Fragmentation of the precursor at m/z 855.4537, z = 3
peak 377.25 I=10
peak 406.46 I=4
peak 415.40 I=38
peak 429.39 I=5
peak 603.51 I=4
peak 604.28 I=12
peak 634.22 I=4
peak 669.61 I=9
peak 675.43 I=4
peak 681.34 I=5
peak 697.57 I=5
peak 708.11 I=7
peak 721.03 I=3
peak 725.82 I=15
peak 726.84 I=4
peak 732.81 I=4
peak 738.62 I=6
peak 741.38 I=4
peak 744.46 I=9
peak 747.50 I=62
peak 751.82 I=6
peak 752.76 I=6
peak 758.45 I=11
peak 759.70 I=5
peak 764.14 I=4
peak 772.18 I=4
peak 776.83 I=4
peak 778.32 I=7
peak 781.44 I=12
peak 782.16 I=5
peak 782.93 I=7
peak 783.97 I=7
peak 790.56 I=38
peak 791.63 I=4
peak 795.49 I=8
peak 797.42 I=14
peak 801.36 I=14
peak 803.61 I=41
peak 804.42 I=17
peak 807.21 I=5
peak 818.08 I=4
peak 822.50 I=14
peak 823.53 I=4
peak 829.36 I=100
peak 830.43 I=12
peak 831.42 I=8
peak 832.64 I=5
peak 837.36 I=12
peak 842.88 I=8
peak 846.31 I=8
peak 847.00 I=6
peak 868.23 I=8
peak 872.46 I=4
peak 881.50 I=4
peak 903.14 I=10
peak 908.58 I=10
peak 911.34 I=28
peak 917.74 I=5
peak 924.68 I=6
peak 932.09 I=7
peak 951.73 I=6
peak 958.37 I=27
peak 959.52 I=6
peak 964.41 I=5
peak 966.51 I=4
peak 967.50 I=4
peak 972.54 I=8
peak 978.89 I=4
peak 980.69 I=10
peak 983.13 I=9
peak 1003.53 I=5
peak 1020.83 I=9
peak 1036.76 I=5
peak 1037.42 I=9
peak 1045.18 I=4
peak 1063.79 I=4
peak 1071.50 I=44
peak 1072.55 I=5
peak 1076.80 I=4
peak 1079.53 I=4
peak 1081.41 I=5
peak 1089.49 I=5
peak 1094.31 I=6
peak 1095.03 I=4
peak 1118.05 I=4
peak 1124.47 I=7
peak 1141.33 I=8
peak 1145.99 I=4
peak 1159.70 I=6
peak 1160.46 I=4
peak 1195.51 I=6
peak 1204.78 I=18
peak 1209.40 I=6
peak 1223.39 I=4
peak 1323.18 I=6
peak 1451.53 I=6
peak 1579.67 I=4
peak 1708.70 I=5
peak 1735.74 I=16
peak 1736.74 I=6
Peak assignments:
y6	604.28
y7	675.43
y9	829.36
y9^2	415.40
y10	958.37
y11	1071.50
y15^2	721.03
y24^2	1204.78
b9	1037.42
b10	1124.47
b14^2	747.50
b16	1735.74
b16^2	868.23
b21^2	1045.18
a7	781.44
y24^3 or b15^2	803.61
y9+i	830.43
y10+i	959.52
y11+i	1072.55
b16+i	1736.74
Hits:
  [+43.0058]-LKPEQLGDISVGNVLEPGAGAVMAR: 80%
  something else: 20%
Measured neutral mass: 2563.339 Da

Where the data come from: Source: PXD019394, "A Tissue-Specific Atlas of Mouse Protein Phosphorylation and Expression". The sample derives from Mus musculus. Recorded for this sample: run type: fraction series; material: testis; extract: phosphopeptides, SCX-IMAC enrichment; fraction: 5. Digestion enzyme: trypsin. For these measurements the instrument was LTQ Orbitrap and fragmentation was done by CID. Fragment tolerance: 0.5 m/z.